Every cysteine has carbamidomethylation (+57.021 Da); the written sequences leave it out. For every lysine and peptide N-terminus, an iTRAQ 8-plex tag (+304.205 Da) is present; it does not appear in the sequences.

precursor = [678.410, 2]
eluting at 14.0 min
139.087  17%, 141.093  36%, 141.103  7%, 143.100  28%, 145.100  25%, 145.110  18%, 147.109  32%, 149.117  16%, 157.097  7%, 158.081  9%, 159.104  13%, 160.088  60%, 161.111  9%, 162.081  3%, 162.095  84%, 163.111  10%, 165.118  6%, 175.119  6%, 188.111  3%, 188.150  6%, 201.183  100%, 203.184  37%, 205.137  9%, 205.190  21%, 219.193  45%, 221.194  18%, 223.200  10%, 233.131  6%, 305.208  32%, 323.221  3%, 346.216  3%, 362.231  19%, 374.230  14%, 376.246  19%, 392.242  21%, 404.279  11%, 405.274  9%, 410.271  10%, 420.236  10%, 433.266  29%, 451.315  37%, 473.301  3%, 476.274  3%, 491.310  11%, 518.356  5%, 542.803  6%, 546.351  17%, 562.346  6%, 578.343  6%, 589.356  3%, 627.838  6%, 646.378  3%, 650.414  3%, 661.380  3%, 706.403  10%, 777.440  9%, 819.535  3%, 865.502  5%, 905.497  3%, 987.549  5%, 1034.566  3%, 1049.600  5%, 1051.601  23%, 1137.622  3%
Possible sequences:
1. SVSQAQK [likely]
Neutral mass: 1354.805 Da
Ions assigned:
139.087  17% (unknown), 141.093  36% (unknown), 141.103  7% (unknown), 143.100  28% (unknown), 145.100  25% (unknown), 145.110  18% (unknown), 147.109  32% (unknown), 149.117  16% (unknown), 157.097  7% (unknown), 158.081  9% (unknown), 159.104  13% (unknown), 160.088  60% (unknown), 161.111  9% (unknown), 162.081  3% (unknown), 162.095  84% (unknown), 163.111  10% (unknown), 165.118  6% (unknown), 175.119  6% (unknown), 188.111  3% (unknown), 188.150  6% (unknown), 201.183  100% (unknown), 203.184  37% (unknown), 205.137  9% (unknown), 205.190  21% (unknown), 219.193  45% (unknown), 221.194  18% (unknown), 223.200  10% (unknown), 233.131  6% (unknown), 305.208  32% (unknown), 323.221  3% (unknown), 346.216  3% (unknown), 362.231  19% (unknown), 374.230  14% (unknown), 376.246  19% (unknown), 392.242  21% (b1), 404.279  11% (unknown), 405.274  9% (unknown), 410.271  10% (unknown), 420.236  10% (unknown), 433.266  29% (unknown), 451.315  37% (y1), 473.301  3% (b2-H2O), 476.274  3% (unknown), 491.310  11% (b2), 518.356  5% (unknown), 542.803  6% (unknown), 546.351  17% (unknown), 562.346  6% (y2-NH3), 578.343  6% (b3), 589.356  3% (unknown), 627.838  6% (unknown), 646.378  3% (unknown), 650.414  3% (y3), 661.380  3% (unknown), 706.403  10% (b4), 777.440  9% (b5), 819.535  3% (unknown), 865.502  5% (y5), 905.497  3% (b6), 987.549  5% (unknown), 1034.566  3% (unknown), 1049.600  5% (unknown), 1051.601  23% (unknown), 1137.622  3% (unknown)

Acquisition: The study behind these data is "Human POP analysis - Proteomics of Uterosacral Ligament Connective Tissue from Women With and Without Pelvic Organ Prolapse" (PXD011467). The sample material stems from Homo sapiens. Recorded for this sample: material: uterosacral ligament connective tissue. Proteins were cut into peptides with trypsin. The mass spectrometer used for acquisition was Q Exactive.